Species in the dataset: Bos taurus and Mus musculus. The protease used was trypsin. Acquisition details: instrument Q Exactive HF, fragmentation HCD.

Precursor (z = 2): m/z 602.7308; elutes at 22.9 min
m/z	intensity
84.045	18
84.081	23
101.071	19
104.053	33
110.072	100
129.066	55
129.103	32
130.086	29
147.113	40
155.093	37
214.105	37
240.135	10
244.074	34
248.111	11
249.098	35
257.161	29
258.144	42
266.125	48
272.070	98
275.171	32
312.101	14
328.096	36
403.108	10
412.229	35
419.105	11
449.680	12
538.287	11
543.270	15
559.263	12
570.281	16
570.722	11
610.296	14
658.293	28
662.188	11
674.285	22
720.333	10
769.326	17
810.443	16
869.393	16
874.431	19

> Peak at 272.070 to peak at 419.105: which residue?
The spacing comes out at 147.035. That corresponds to methionine (M) with oxidation, residue mass 147.035.

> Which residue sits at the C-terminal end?
K, that is, lysine.

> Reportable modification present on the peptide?
Yes, list cyclisation to pyroglutamate on the N-terminus, carbamidomethylation on C2 and oxidation on M3.

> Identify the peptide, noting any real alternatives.
(pyro)-QC(cam)M(ox)QDMHQK (0.99)

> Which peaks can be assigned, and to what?
ion	m/z
a(1)	84.05
Imm-K-NH3	84.08
Imm-Q	101.07
Imm-M	104.05
Imm-H	110.07
y(1)-H2O	129.10
y(1)-NH3	130.09
y(1)	147.11
a(2)	244.07
y(2)-H2O	257.16
y(2)-NH3	258.14
HQ internal	266.13
b(2)	272.07
y(2)	275.17
y(3)	412.23
b(3)	419.11
y(4)	543.27
y(5)	658.29
b(5)	662.19
y(6)-NH3	769.33
y(7)-CH4SO	869.39

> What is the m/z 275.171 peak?
m/z 275.171 = y(2); the last 2 residues (QK), charge 1+.

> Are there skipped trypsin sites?
No.